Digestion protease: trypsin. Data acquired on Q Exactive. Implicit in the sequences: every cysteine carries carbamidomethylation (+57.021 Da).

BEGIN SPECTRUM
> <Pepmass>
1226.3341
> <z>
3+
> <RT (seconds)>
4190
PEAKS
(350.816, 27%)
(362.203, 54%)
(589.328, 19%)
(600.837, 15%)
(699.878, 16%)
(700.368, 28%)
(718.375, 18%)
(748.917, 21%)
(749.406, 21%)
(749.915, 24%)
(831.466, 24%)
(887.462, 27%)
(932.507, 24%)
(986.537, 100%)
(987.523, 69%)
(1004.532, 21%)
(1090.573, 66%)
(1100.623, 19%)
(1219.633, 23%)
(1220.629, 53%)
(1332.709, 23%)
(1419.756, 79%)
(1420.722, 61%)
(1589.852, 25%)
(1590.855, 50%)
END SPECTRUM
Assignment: KAM(ox)LQDIAVLTGGTVISEEIGLSLESATLENLGSAK at M+2 - 0.90
Formula: C158H272N40O57S
Share of listed intensity explained: 76%
Observed mass: 3675.980 Da (M+2 peak)
Residues whose order the peaks leave open: K1-A8, L10-T11, G12-I20, G21-L22, S26-A27, N31-L32, G33-K36
Peaks accounted for:
362.203: y4
589.328: y6
718.375: y7
831.466: y8
932.507: y9
1090.573: y11
1219.633: y12
1332.709: y13
1419.756: y14
1589.852: y16
887.462: b8
986.537: b9
600.837: b11 2+
700.368: y7-H2O
699.878: b14-NH3 2+
748.917: b15-H2O 2+
749.406: b15-NH3 2+
1220.629: y12 M+1
1590.855: y16 M+1